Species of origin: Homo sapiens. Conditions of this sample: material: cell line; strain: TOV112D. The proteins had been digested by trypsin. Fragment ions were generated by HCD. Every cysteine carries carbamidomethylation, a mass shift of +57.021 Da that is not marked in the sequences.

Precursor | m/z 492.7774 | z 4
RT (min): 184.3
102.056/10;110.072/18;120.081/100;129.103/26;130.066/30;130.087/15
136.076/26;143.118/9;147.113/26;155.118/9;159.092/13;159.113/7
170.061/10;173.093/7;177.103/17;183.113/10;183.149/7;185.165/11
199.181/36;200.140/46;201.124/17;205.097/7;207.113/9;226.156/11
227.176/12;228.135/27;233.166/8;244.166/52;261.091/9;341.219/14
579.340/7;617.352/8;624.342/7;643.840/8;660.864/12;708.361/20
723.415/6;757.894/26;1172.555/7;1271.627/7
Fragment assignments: 147.113 -> y1 | 244.166 -> y2 | 643.840 -> y10++ | 708.361 -> y11++ | 757.894 -> y12++ | 227.176 -> b2 | 341.219 -> b3 | 129.103 -> y1-H2O | 130.087 -> y1-NH3 | 226.156 -> y2-H2O | 199.181 -> a2 | 102.056 -> Imm-E | 110.072 -> Imm-H | 136.076 -> Imm-Y
ID: IINIVEVMNRHEYLPK [good]
Matched intensity: 42%
Backbone bonds with an ion: 7 of 15
Protein's organism: Homo sapiens
Residues the ladder does not order: V7-L14